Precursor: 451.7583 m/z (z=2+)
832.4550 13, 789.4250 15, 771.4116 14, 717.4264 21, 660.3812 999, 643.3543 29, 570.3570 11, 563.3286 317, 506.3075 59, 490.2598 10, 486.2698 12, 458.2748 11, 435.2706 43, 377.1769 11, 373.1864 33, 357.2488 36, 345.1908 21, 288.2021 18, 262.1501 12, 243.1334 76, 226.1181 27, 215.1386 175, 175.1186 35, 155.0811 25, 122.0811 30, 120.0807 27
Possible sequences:
* IEPGAFIR - confident, 99%
PTMs: none | Share of listed intensity explained: 92% | Order taken from the database: none
Assignments: 175.1186 = y(1) +R | 288.2021 = y(2) +I | 435.2706 = y(3) +F | 506.3075 = y(4) +A | 563.3286 = y(5) +G | 660.3812 = y(6) +P | 789.4250 = y(7) +E | 243.1334 = b(2) +IE | 643.3543 = y(6)-NH3 | 771.4116 = y(7)-H2O | 215.1386 = a(2) | 155.0811 = internal PG | 226.1181 = internal PGA | 373.1864 = internal PGAF | 486.2698 = internal PGAFI | 120.0807 = F immonium
Apparently also in the isolation window: ADFNVPLK, 2+, precursor 452.25. Ions: 357.2488 = y(3) | 570.3570 = y(5) | 717.4264 = y(6) | 832.4550 = y(7)

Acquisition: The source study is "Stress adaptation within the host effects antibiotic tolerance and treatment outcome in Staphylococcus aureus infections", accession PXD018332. Origin (species): Staphylococcus aureus. Experimental condition: extract: insoluble protein fraction, trypsin digest. Cleaved with trypsin. Instrument: Q Exactive.